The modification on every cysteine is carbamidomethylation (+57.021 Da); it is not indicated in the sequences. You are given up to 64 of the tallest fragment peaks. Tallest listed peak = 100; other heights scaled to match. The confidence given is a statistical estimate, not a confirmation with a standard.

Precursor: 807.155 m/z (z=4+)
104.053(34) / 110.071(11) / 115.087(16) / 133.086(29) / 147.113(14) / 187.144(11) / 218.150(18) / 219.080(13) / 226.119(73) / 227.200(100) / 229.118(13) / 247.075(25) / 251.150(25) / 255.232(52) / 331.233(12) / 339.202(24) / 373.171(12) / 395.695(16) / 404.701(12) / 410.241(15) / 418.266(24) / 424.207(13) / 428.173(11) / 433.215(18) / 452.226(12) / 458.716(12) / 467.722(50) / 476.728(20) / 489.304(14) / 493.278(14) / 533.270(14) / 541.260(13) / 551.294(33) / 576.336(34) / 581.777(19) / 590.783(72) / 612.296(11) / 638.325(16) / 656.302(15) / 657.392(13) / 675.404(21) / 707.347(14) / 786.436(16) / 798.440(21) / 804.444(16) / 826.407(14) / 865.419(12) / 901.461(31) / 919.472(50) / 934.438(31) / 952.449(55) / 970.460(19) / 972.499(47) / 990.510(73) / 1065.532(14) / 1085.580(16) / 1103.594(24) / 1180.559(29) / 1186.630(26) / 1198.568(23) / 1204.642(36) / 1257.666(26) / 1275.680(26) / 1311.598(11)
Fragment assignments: no assignments
Call: no confident match
Observed mass: 3224.591 Da

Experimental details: The sample under study is from Homo sapiens. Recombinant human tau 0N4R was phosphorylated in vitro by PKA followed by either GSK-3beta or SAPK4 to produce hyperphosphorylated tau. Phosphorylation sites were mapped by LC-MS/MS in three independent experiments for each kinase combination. Sample conditions: material: recombinant tau 0N4R protein; genotype: wild type tau; treatment: PKA then GSK-3beta phosphorylation. Digestion of the proteins employed trypsin. Instrument: Q Exactive.